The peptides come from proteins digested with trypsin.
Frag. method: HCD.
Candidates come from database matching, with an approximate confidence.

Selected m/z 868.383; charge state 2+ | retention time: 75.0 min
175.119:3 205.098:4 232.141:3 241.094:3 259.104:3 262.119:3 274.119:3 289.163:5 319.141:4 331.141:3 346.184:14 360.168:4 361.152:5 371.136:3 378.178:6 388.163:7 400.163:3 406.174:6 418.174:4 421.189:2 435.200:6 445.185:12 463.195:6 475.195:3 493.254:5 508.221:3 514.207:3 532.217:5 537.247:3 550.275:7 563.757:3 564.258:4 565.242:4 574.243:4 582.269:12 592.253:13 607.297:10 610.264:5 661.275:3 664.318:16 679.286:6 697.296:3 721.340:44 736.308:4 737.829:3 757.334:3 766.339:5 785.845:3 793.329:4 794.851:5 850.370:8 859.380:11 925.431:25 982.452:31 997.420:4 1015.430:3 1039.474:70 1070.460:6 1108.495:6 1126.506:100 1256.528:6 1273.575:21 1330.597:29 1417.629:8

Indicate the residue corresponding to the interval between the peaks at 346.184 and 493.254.
A difference of 147.070 is observed; it matches phenylalanine (F), residue mass 147.068.

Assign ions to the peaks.
| m/z | ion |
|---|---|
| 175.119 | y1+ |
| 205.098 | b2+ |
| 232.141 | y2+ |
| 259.104 | int(GGGS) |
| 262.119 | b3+ |
| 289.163 | y3+ |
| 319.141 | b4+ |
| 346.184 | y4+ |
| 378.178 | a5+ |
| 388.163 | b5-H2O+ |
| 406.174 | b5+ |
| 435.200 | a6+ |
| 445.185 | b6-H2O+ |
| 463.195 | b6+ |
| 493.254 | y5+ |
| 550.275 | y6+ |
| 563.757 | y14++ |
| 582.269 | a7+ |
| 592.253 | b7-H2O+ |
| 607.297 | y7+ |
| 610.264 | b7+ |
| 664.318 | y8+ |
| 679.286 | b8-H2O+ |
| 697.296 | b8+ |
| 721.340 | y9+ |
| 736.308 | b9-H2O+ |
| 737.829 | y18++ |
| 757.334 | y19-H2O++ |
| 766.339 | y19++ |
| 785.845 | y20-H2O++ |
| 793.329 | b10-H2O+ |
| 794.851 | y20++ |
| 859.380 | precursor-H2O++ |
| 925.431 | y11+ |
| 982.452 | y12+ |
| 997.420 | b12-H2O+ |
| 1015.430 | b12+ |
| 1039.474 | y13+ |
| 1108.495 | y14-H2O+ |
| 1126.506 | y14+ |
| 1273.575 | y15+ |
| 1330.597 | y16+ |
| 1417.629 | y17+ |

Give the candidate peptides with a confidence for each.
FGGGSGFSGGGFGGGGFGGGR
Estimated confidence: 99%

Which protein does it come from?
Keratin, type II cytoskeletal 2 epidermal (KRT2, P35908), residues 102 to 122.

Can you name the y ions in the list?
y1, y2, y3, y4, y5, y6, y7, y8, y9, y11, y12, y13, y14, y15, y16, y17, y18, y19 and y20.